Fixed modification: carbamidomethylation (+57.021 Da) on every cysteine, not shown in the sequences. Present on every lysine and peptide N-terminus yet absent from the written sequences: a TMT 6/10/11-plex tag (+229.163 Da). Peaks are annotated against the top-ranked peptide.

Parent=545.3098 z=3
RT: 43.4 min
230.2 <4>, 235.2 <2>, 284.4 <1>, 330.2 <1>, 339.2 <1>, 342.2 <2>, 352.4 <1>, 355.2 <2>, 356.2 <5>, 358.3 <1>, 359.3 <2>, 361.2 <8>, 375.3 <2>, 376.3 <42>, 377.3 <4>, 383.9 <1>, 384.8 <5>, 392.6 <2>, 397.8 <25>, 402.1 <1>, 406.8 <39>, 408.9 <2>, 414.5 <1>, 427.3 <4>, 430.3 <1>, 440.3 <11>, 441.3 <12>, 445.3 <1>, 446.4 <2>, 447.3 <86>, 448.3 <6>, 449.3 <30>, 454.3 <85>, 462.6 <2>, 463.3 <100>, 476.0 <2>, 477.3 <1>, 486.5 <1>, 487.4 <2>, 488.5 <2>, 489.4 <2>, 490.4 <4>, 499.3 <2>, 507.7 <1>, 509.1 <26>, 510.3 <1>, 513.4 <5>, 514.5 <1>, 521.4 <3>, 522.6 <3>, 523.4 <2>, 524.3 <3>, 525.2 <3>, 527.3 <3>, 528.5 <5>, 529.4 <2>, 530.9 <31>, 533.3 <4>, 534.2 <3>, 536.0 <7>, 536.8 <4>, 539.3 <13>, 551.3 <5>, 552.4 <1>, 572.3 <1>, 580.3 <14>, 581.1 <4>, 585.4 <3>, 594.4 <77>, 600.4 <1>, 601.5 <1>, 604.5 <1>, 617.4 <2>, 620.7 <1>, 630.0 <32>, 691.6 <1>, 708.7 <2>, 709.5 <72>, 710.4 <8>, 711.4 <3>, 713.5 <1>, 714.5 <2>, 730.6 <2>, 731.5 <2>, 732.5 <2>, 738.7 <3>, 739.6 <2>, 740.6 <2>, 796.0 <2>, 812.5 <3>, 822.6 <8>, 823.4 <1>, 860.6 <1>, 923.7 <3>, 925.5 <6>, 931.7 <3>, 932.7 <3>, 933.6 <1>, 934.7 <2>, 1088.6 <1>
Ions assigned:
ion	m/z
y1	376.3
y2	447.3
y4	709.5
y5	822.6
y6	923.7
y6 2+	462.6
b3	551.3
b4 2+	356.2
b5	812.5
b5 2+	406.8
b6	925.5
b6 2+	463.3
b8 2+	594.4
b9 2+	630.0
b5-H2O 2+	397.8
b6-H2O 2+	454.3
parent-H2O 3+	539.3
y1 isotope	377.3
y2 isotope	448.3
b3 isotope	552.4
y4 isotope	710.4
y5 isotope	823.4
ID: PSHCTIYVAK
P(correct): 99%
Alternatives: none close
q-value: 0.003 | Protein's organism: Homo sapiens | Precursor neutral mass: 1632.908 Da

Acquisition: Sampled organism(s): Homo sapiens. The sample: run type: fraction series; strain: Jurkat; material: cells; health: T-cell acute lymphoblastic leukemia cell line; time: 4 hours; tmt channels: vehicle (DMSO) x3, ALV1 1 µM, ALV2 1 µM; fraction: 16. Digest: trypsin. The peptide ions were fragmented by CID; the mass spectrometer was Orbitrap Fusion Lumos. MS2 resolution: low (0.5 m/z tolerance).